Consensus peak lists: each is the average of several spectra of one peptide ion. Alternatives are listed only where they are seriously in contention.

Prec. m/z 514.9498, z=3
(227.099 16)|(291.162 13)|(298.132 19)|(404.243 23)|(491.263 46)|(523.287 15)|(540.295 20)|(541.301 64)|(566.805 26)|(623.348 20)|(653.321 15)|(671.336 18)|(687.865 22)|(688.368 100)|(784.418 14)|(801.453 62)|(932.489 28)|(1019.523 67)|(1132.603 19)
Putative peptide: APELLSMLFHLGSK 99%
Modifications: none
Formula: C71H115N17O19S
Calculated mass: 1541.8276 Da
Explained intensity: 98%
Order not shown by the fragments: G12-K14
Peak labels: 291.162 = y3 +GSK, 404.243 = y4 +L, 541.301 = y5 +H, 688.368 = y6 +F, 801.453 = y7 +L, 932.489 = y8 +M, 1019.523 = y9 +S, 1132.603 = y10 +L, 566.805 = y10^2, 623.348 = y11^2 +L, 687.865 = y12^2 +E, 491.263 = y13^3 +P, 298.132 = b3 +APE, 523.287 = y5-H2O, 671.336 = y6-NH3, 784.418 = y7-NH3, 227.099 = int(PE), 540.295 = int(PELLS)

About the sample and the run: In terms of species, the sample is from Zea mays. Fragment ions were generated by CID.